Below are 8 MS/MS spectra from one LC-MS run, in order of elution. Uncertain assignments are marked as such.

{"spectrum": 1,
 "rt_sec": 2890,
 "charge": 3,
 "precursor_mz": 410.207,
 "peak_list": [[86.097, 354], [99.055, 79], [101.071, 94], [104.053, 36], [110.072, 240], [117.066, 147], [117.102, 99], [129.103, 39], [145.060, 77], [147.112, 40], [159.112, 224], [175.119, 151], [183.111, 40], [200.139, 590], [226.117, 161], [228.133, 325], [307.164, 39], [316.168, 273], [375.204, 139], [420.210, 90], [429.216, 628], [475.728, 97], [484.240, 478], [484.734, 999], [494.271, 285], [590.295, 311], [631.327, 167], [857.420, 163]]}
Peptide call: GSVQPEHTFAR
Confidence: secure
Calculated monoisotopic mass: 1227.5996 Da | Protein match: Isocitrate lyase (aceA, Q88FI0) | Location: 39-49 | Organism: Pseudomonas putida | Residues whose order the peaks leave open: G1-S2, V3-Q4, P5-E6, T8-A10
Peak labels:
mz,ion
484.734,y8-17(2+)
429.216,y7(2+)
200.139,int(VQ-28)
484.240,y8-18(2+)
228.133,int(VQ)
494.271,y4
316.168,y5(2+)
110.072,imm. H
631.327,y5
857.420,y7
226.117,b3-18
175.119,y1
117.066,a2
101.071,imm. Q
420.210,y7-18(2+)
145.060,b2
307.164,y5-18(2+)

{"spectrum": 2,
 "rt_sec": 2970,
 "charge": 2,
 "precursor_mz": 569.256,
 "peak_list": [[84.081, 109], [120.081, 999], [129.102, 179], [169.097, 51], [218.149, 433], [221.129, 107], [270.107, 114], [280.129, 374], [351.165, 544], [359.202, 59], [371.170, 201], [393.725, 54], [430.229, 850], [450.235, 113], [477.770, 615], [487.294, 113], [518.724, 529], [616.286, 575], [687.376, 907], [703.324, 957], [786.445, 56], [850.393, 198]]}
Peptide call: EGTFSGEPDAK
Confidence: secure
Calculated monoisotopic mass: 1136.4986 Da | Protein match: 3-mercaptopyruvate sulfurtransferase (sseA, Q88CR2) | Location: 145-155 | Organism: Pseudomonas putida | Residues whose order the peaks leave open: E1-T3, G6-E7, P8-D9, A10-K11
Peak labels:
mz,ion
120.081,imm. F
703.324,y7
430.229,y4
616.286,y6
218.149,y2
850.393,y8
129.102,y1-18
270.107,b3-18
84.081,imm. K-17

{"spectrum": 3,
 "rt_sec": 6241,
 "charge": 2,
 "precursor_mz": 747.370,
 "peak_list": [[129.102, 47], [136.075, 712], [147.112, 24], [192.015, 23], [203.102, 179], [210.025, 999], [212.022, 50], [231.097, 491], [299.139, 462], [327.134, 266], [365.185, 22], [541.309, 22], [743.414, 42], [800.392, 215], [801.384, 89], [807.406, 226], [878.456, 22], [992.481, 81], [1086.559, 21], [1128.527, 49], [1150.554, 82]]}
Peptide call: TELSANAPTMIAM(+15.99)K
Confidence: probable
Calculated monoisotopic mass: 1492.7266 Da | Protein match: Polyribonucleotide nucleotidyltransferase (pnp, Q88DW0) | Location: 547-560 | Organism: Pseudomonas putida | Residues whose order the peaks leave open: T1-E2, S4-A5, N6-A7, P8-I11, A12-M13
Peak labels:
mz,ion
231.097,b2
807.406,y7
203.102,a2
1150.554,y11
992.481,y9
129.102,y1-18
743.414,y7-64
147.112,y1
365.185,y3
1086.559,y11-64

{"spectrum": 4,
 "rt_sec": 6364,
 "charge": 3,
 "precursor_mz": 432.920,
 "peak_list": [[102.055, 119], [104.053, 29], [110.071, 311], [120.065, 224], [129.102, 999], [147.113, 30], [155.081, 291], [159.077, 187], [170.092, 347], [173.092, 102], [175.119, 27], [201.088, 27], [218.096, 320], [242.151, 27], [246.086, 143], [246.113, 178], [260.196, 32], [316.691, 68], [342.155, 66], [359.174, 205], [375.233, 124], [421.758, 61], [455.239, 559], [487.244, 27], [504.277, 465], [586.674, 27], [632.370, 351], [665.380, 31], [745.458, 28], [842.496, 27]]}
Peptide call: HGFLPLKEISR
Confidence: secure
Calculated monoisotopic mass: 1295.7350 Da | Protein match: Ribonuclease E (rne, Q88LM4) | Location: 65-75 | Organism: Pseudomonas putida | Residues whose order the peaks leave open: H1-F3, I9-S10
Peak labels:
mz,ion
455.239,b4
504.277,y4
632.370,y5
110.071,imm. H
375.233,y3
102.055,imm. E
316.691,y5(2+)
342.155,b3
421.758,y7(2+)
665.380,b6
745.458,y6
842.496,y7
175.119,y1
487.244,y4-17

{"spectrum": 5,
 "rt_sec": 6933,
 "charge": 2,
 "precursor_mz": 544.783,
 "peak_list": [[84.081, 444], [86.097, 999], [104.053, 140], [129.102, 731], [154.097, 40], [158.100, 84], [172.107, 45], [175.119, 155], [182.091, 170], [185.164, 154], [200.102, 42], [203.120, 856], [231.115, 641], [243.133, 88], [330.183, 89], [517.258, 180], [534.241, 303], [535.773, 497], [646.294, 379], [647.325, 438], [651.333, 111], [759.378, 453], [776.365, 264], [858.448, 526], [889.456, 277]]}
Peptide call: MVVIEMNPR
Confidence: secure
Calculated monoisotopic mass: 1087.5518 Da | Protein match: Carbamoyl phosphate synthase large chain (carB, Q88DU6) | Location: 295-303 | Organism: Pseudomonas putida | Residues whose order the peaks leave open: M1-V2, M6-P8
Peak labels:
mz,ion
86.097,imm. L/I
203.120,a2
231.115,b2
858.448,y7
535.773,p-18(2+)
759.378,y6
646.294,y5
517.258,y4
175.119,y1
104.053,imm. M
330.183,b3
243.133,int(IE)

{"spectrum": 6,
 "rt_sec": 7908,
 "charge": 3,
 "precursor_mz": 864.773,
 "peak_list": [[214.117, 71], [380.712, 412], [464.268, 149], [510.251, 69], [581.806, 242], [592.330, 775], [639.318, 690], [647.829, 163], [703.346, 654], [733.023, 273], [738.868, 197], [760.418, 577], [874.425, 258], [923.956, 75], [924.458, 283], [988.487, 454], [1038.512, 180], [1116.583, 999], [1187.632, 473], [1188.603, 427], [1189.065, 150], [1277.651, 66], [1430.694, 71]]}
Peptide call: RGIHQPAPSFADQAGGNDLLETGIK
Confidence: probable
Calculated monoisotopic mass: 2591.3092 Da | Protein match: ATP synthase subunit beta (atpD, Q88BX4) | Location: 106-130 | Organism: Pseudomonas putida | Residues whose order the peaks leave open: R1-H4, P6-A7, P8-A11, G15-K25
Peak labels:
mz,ion
1116.583,y11
592.330,b5
639.318,b12(2+)
703.346,b13(2+)
760.418,b7
1187.632,y12
380.712,b7(2+)
581.806,b11(2+)
738.868,b14(2+)
464.268,b4
1430.694,y14

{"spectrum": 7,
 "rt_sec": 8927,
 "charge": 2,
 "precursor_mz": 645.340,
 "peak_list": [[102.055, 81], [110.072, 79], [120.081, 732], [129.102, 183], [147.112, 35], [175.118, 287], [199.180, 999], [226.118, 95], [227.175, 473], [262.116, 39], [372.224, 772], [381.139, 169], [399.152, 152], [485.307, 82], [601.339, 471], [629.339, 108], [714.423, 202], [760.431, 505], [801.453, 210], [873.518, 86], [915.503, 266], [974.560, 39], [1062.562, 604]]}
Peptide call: EGETLFQLPQK
Confidence: secure
Calculated monoisotopic mass: 1288.6663 Da | Protein match: Cell division protein FtsB (ftsB, Q88MF8) | Location: 83-93 | Organism: Pseudomonas putida | Residues whose order the peaks leave open: E1-E3, F6-Q7, P9-Q10
Peak labels:
mz,ion
372.224,y3
120.081,imm. F
760.431,y6
129.102,y1-18
399.152,b4-18
873.518,y7
485.307,y4
102.055,a1
974.560,y8
147.112,y1
Likely co-fragmented peptide: IIFNSIGQLQR (2+), giving y1 175.118, b2 227.175, y5 601.339, y6 714.423, y7 801.453, y8 915.503, y9 1062.562

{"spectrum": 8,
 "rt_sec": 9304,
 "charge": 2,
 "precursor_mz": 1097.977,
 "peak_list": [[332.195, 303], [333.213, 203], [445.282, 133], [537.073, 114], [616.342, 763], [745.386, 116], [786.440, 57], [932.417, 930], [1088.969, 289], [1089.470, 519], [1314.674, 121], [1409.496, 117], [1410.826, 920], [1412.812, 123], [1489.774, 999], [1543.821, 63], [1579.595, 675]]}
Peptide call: ESC(+57.02)GWC(+57.02)TPC(+57.02)RDGLPWSVK
Confidence: uncertain
Peak labels:
mz,ion
616.342,y5
1579.595,b13
1089.470,p-17(2+)
1088.969,p-18(2+)
333.213,y3
1314.674,y11
1409.496,b11
786.440,y7

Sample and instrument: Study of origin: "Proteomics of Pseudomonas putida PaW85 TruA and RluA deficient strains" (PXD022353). The sample was sourced from Pseudomonas putida KT2440. Experimental condition: strain: PaW85 (KT2440 isogenic); material: whole cells; genotype: wild type; medium: M9 glucose + casamino acids; time: mid-log phase. The proteins had been digested by trypsin. Instrument for these spectra: LTQ Orbitrap XL.